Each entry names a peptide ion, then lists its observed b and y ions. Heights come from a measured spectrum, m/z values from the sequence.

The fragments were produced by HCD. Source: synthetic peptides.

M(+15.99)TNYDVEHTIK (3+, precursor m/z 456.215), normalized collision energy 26
147.113;40% (y1)
249.090;32% (b2)
249.655;25% (y4^2)
260.197;11% (y2)
314.177;17% (y5^2)
361.245;27% (y3)
363.133;8% (b3)
363.711;85% (y6^2)
421.224;68% (y7^2)
498.303;51% (y4)
502.756;100% (y8^2)
503.700;2% (b8^2)
526.197;9% (b4)
554.224;4% (b9^2)
559.777;99% (y9^2)
610.301;29% (y10^2)
627.346;59% (y5)
641.224;16% (b5)
726.414;33% (y6)
740.292;2% (b6)
841.441;49% (y7)
869.335;2% (b7)
1004.505;15% (y8)
1118.548;1% (y9)

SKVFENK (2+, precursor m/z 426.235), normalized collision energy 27
147.113;7% (y1)
216.134;41% (b2)
261.156;27% (y2)
315.203;17% (b3)
382.719;14% (y6^2)
390.198;10% (y3)
462.271;3% (b4)
537.267;46% (y4)
591.314;4% (b5)
636.335;100% (y5)
705.357;1% (b6)
764.430;1% (y6)

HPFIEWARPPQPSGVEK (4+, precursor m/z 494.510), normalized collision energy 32
147.113;11% (y1)
235.119;45% (b2)
276.155;12% (y2)
308.669;22% (y6^2)
312.661;3% (b5^2)
346.515;5% (b8^3)
375.224;2% (y3)
382.187;31% (b3)
432.245;14% (y4)
469.751;2% (y9^2)
494.256;22% (y13^3)
495.271;43% (b4)
519.269;45% (b8^2)
519.277;45% (y5)
547.801;15% (y10^2)
567.796;10% (b9^2)
583.320;52% (y11^2)
616.322;100% (b10^2)
616.330;100% (y6)
624.314;28% (b5)
676.359;57% (y12^2)
680.352;5% (b11^2)
740.881;6% (y13^2)
744.389;3% (y7)
810.393;3% (b6)
938.494;8% (y9)

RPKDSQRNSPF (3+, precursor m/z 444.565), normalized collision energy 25
166.086;1% (y1)
249.145;5% (b4^2)
254.161;4% (b2)
263.139;34% (y2)
292.661;2% (b5^2)
350.171;3% (y3)
356.690;1% (b6^2)
382.256;2% (b3)
418.206;2% (y7^2)
434.741;4% (b7^2)
464.214;1% (y4)
475.720;1% (y8^2)
491.762;11% (b8^2)
497.283;4% (b4)
535.279;100% (b9^2)
539.767;3% (y9^2)
583.805;1% (b10^2)
584.315;1% (b5)
588.294;2% (y10^2)
620.315;3% (y5)
748.374;2% (y6)
835.406;2% (y7)
950.433;1% (y8)

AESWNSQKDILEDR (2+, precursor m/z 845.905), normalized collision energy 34
175.119;100% (y1)
201.087;40% (b2)
288.119;28% (b3)
290.146;45% (y2)
419.188;12% (y3)
532.273;28% (y4)
609.310;21% (y10^2)
645.357;68% (y5)
702.349;40% (y11^2)
745.865;39% (y12^2)
760.384;61% (y6)
810.387;14% (y13^2)
888.479;44% (y7)
1016.537;36% (y8)
1103.569;72% (y9)
1217.612;67% (y10)

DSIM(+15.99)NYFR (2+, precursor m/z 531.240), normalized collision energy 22
175.119;17% (y1)
203.066;15% (b2)
316.150;15% (b3)
322.187;30% (y2)
373.668;13% (y5^2)
430.210;86% (y6^2)
463.186;16% (b4)
473.726;15% (y7^2)
485.251;16% (y3)
577.229;3% (b5)
599.294;53% (y4)
740.292;6% (b6)
746.329;100% (y5)
859.413;17% (y6)
887.360;2% (b7)

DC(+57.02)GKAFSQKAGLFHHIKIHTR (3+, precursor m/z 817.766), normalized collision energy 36
175.119;41% (y1)
276.065;41% (b2)
276.167;23% (y2)
333.086;21% (b3)
413.226;31% (y3)
452.777;35% (y7^2)
461.181;7% (b4)
521.307;30% (y8^2)
526.310;45% (y4)
532.218;39% (b5)
594.841;9% (y9^2)
654.405;91% (y5)
679.287;12% (b6)
679.894;9% (y11^2)
715.412;35% (y12^2)
767.489;94% (y6)
774.375;11% (b14^2)
779.460;32% (y13^2)
887.005;50% (y15^2)
904.548;100% (y7)
960.539;44% (y16^2)
996.058;62% (y17^2)
1041.606;37% (y8)
1088.616;12% (y19^2)
1188.675;26% (y9)
1358.780;20% (y11)
1429.818;14% (y12)

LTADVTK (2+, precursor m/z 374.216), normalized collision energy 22
147.113;5% (y1)
215.139;34% (b2)
248.160;6% (y2)
317.674;3% (y6^2)
347.229;6% (y3)
462.256;7% (y4)
533.293;100% (y5)
634.341;93% (y6)

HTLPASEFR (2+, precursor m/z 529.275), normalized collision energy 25
175.119;2% (y1)
239.114;73% (b2)
322.187;23% (y2)
352.198;23% (b3)
353.680;2% (y6^2)
538.262;1% (y4)
706.352;100% (y6)
736.362;12% (b7)
819.436;82% (y7)
883.431;2% (b8)
920.484;55% (y8)

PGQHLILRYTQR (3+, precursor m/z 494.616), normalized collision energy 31
155.081;9% (b2)
175.119;21% (y1)
283.140;8% (b3)
404.225;2% (y3)
418.741;5% (y6^2)
420.199;4% (b4)
475.283;15% (y7^2)
531.825;26% (y8^2)
533.283;4% (b5)
567.289;6% (y4)
590.335;2% (b10^2)
600.354;59% (y9^2)
646.367;2% (b6)
654.365;1% (b11^2)
664.383;29% (y10^2)
692.894;100% (y11^2)

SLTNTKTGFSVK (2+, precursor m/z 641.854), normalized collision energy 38
147.113;79% (y1)
201.123;100% (b2)
246.181;27% (y2)
302.171;18% (b3)
333.213;28% (y3)
383.727;3% (y7^2)
434.250;13% (y8^2)
480.282;14% (y4)
491.272;16% (y9^2)
517.262;11% (b5)
537.303;44% (y5)
541.796;32% (y10^2)
598.338;6% (y11^2)
638.351;94% (y6)
746.404;4% (b7)
766.446;48% (y7)
803.426;2% (b8)
867.493;48% (y8)
950.494;4% (b9)
981.536;32% (y9)
1037.526;4% (b10)
1082.584;41% (y10)

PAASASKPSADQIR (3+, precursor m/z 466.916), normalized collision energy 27
169.097;38% (b2)
175.119;4% (y1)
240.134;15% (b3)
307.169;1% (b7^2)
327.166;7% (b4)
355.695;3% (b8^2)
393.709;59% (y7^2)
398.203;5% (b5)
399.211;2% (b9^2)
416.262;8% (y3)
457.756;7% (y8^2)
485.235;6% (b6)
492.243;2% (b11^2)
501.272;5% (y9^2)
531.289;4% (y4)
536.791;11% (y10^2)
556.273;1% (b12^2)
580.307;31% (y11^2)
602.326;8% (y5)
613.330;7% (b7)
615.826;100% (y12^2)
651.344;84% (y13^2)
689.358;16% (y6)
786.410;66% (y7)
914.505;2% (y8)
1001.537;2% (y9)

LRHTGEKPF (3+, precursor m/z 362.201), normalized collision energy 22
166.086;15% (y1)
204.129;51% (b3^2)
254.653;31% (b4^2)
263.139;78% (y2)
270.192;32% (b2)
283.164;10% (b5^2)
339.676;83% (y6^2)
391.234;21% (y3)
407.251;100% (b3)
408.206;13% (y7^2)
411.733;82% (b7^2)
460.259;32% (b8^2)
486.257;18% (y8^2)
520.277;20% (y4)
577.298;83% (y5)
678.346;33% (y6)
694.363;28% (b6)